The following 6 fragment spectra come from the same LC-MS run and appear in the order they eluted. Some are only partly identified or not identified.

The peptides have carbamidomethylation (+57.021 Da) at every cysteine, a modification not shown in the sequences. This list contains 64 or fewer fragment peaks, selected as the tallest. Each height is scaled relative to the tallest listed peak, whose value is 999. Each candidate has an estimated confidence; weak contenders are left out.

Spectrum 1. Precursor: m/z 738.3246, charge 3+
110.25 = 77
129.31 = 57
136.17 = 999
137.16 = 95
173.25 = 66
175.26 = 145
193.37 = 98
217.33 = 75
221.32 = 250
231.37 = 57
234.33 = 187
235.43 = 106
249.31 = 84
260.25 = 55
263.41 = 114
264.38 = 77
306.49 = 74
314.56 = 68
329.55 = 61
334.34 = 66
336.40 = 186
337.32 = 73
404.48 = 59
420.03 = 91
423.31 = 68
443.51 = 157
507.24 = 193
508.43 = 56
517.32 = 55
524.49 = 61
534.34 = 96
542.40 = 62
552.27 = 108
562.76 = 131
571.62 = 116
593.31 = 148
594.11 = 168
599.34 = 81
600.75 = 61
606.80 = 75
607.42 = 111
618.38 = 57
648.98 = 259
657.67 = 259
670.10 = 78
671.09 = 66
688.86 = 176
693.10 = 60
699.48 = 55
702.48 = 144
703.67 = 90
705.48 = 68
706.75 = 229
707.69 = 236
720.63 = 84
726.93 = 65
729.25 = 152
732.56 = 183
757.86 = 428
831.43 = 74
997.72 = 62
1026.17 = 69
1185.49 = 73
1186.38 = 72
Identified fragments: 175.26: y1 +R; 306.49: y2 +M; 443.51: y3 +H; 542.40: y4 +V; 702.48: y5 +C; 997.72: y8 +TGH; 593.31: y10^2 +ST; 657.67: y11^2 +Q; 221.32: b2 +YG; 336.40: b3 +D; 423.31: b4 +S; 552.27: b5 +E; 699.48: b6 +F; 534.34: b5-H2O; 599.34: b11-H2O^2; 193.37: a2; 110.25: Imm-H; 136.17: Imm-Y
Likeliest peptide: YGDSEFTVQSTTGHCVHMR as its M+1 isotope (75%) or YGDSEFTVQ[Deamidated]STTGHCVHMR (15%)
The 1 Da shift has two readings: isotope or deamidation.
From protein: Heterogeneous nuclear ribonucleoprotein F (Hnrnpf, Q9Z2X1)
Measured neutral mass: 2211.952 Da (M+1 peak)

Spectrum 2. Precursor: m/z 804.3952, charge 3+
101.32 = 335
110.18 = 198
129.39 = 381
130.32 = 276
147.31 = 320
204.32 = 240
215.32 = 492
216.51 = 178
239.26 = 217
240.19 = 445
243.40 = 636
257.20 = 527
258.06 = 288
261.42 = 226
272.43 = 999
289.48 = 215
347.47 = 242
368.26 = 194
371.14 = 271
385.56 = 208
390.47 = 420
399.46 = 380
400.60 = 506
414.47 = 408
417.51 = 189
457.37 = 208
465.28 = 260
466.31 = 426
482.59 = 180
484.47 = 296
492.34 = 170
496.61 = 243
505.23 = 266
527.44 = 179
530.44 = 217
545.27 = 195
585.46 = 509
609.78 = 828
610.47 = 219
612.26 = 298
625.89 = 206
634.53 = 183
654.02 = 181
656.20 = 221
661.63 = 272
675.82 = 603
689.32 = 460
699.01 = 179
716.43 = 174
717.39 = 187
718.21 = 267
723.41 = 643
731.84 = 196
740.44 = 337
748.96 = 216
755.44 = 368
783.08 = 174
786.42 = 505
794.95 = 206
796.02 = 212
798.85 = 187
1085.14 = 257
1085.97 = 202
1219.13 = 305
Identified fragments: 147.31: y1 +K; 347.47: y3 +SL; 484.47: y4 +H; 585.46: y5 +T; 414.47: y11^3; 457.37: y12^3 +Q; 748.96: y13^2 +Q; 1085.14: y18^2; 215.32: a2; 755.44: y7 or b12-H2O^2; 798.85: p-H2O^3; 110.18: Imm-H
Likeliest peptide: LEQQCQQQQQQ[Deamidated]VEGLTHSLK (20%) or LEQQCQQQQQ[Deamidated]QVEGLTHSLK (20%) or LEQQCQQQ[Deamidated]QQQVEGLTHSLK (15%) or LEQQCQQQQ[Deamidated]QQVEGLTHSLK (15%)
The site of the modification is ambiguous.
Measured neutral mass: 2410.164 Da

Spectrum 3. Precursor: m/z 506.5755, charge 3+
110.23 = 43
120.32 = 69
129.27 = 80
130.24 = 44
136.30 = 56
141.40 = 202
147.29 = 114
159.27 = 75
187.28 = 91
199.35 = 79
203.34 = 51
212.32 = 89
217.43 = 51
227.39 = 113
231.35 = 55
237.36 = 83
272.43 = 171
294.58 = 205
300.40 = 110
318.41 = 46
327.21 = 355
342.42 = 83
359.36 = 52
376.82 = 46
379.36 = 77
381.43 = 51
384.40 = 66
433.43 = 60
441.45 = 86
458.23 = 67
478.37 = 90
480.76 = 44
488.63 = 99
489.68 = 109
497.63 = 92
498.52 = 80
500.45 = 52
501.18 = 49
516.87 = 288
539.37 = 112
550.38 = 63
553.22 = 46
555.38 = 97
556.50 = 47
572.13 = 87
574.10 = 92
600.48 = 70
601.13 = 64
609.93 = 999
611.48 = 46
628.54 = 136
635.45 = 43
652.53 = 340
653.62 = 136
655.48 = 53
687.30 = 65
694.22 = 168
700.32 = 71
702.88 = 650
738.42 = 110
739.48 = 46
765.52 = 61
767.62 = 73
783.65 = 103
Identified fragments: 147.29: y1 +K; 441.45: y3 +YM; 555.38: y5 +GG; 572.13: y10^2; 600.48: y11^2 +G; 231.35: b2 +ET; 635.45: b6; 129.27: y1-H2O; 300.40: b3-H2O; 136.30: Imm-Y; 556.50: y5 isotope
Likeliest peptide: ETSGLM[Oxidation]LDVGGYMK as its M+1 isotope (50%) or ETSGLMLDVGGYM[Oxidation]K as its M+1 isotope (45%)
The site of the modification is ambiguous.
From protein: Phospholysine phosphohistidine inorganic pyrophosphate phosphatase (Lhpp, Q9D7I5)
Measured neutral mass: 1516.705 Da (M+1 peak)

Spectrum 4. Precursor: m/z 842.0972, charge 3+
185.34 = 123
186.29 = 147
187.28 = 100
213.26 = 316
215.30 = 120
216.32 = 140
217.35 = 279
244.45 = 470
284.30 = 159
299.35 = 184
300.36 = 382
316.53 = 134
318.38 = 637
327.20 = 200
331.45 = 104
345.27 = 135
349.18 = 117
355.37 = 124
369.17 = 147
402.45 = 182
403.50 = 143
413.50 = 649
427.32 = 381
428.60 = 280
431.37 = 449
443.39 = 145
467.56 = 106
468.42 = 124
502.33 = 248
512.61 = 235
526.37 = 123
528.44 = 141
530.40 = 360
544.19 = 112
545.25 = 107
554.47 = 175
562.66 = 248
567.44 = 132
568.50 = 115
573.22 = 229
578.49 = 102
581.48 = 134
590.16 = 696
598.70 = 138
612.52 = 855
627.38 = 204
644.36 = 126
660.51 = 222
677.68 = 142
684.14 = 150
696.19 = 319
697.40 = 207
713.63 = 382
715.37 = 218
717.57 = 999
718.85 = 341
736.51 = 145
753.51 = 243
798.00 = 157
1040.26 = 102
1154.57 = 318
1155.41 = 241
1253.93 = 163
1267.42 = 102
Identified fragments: none made
Likeliest peptide: unassigned
Measured neutral mass: 2523.270 Da

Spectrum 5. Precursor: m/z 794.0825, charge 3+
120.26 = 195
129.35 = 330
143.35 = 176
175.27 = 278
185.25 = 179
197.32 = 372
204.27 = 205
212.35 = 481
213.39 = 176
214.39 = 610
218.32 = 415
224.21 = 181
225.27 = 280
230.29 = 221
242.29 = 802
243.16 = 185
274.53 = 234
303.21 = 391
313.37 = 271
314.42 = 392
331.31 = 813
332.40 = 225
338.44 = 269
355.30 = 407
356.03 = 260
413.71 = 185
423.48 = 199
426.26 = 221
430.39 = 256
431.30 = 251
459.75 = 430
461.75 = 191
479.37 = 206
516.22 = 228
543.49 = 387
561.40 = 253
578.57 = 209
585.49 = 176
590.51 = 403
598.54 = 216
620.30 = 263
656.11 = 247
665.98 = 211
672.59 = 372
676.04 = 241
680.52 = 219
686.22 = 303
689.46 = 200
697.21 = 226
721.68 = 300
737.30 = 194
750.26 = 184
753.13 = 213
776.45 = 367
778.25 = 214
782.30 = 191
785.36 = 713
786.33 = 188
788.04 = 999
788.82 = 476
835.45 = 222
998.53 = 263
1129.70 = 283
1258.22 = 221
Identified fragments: 204.27: y2 +GK; 689.46: y6; 598.54: y10^2; 656.11: y11^2 +D; 721.68: y12^2 +M; 778.25: y13^2 +L; 676.04: y17^3; 242.29: b2 +QL; 355.30: b3 +L; 224.21: b2-H2O; 788.04: p-H2O^3
Likeliest peptide: QLLLQTQLMDQLQHEEVQGK as its M+1 isotope (75%) or QLLLQTQLMDQLQ[Deamidated]HEEVQGK (5%) or QLLLQTQLMDQ[Deamidated]LQHEEVQGK (5%)
From protein: Golgin subfamily A member 2 (Golga2, Q921M4)
Measured neutral mass: 2379.226 Da (M+1 peak)

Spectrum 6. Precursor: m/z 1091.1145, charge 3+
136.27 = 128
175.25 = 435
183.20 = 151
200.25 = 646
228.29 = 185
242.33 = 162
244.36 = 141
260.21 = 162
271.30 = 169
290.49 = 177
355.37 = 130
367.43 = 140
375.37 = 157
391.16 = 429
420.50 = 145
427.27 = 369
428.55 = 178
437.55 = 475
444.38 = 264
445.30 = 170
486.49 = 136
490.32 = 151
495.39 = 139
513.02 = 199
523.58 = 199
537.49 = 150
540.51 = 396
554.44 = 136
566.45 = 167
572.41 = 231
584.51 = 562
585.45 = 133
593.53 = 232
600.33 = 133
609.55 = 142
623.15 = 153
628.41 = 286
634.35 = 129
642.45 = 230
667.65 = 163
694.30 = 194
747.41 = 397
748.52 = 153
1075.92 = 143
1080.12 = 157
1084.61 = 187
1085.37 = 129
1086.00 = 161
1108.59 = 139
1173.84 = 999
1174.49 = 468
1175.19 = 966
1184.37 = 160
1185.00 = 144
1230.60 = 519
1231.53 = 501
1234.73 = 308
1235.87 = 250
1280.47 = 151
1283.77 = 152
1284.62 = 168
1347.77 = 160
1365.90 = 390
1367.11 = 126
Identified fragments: 175.25: y1 +R; 290.49: y2 +D; 437.55: y3 +F; 584.51: y4 +F; 747.41: y5 +Y; 1234.73: y9; 1347.77: y10 +L; 628.41: b5; 1283.77: b11; 642.45: b11^2; 566.45: y4-H2O; 136.27: Imm-Y; 585.45: y4 isotope; 748.52: y5 isotope; 1235.87: y9 isotope
Likeliest peptide: DCNTHDSLLQVCDDYSLEDNEYFFDR as its M+1 isotope (80%)
Measured neutral mass: 3270.322 Da (M+1 peak)

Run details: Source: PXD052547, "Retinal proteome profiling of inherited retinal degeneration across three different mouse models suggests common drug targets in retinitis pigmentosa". The sample was sourced from Mus musculus. The study profiles the retinal proteome of three inherited retinal degeneration mouse models (rd10, RhoP23H/WT and Rpe65 knockout) against age- and sex-matched wild-type mice to find shared disease pathways and drug targets in retinitis pigmentosa. Cohorts were raised at two institutions and measured in three facilities with data-dependent or data-independent acquisition. The runs here are P23H heterozygous retinas from one data-dependent acquisition cohort. Sample conditions: material: retina; genotype: RhoP23H/WT heterozygous; health: retinitis pigmentosa model (autosomal dominant). Digestion protease: trypsin. Run on Orbitrap Fusion Lumos, fragmented with HCD. Fragment m/z values are accurate only to about 0.5.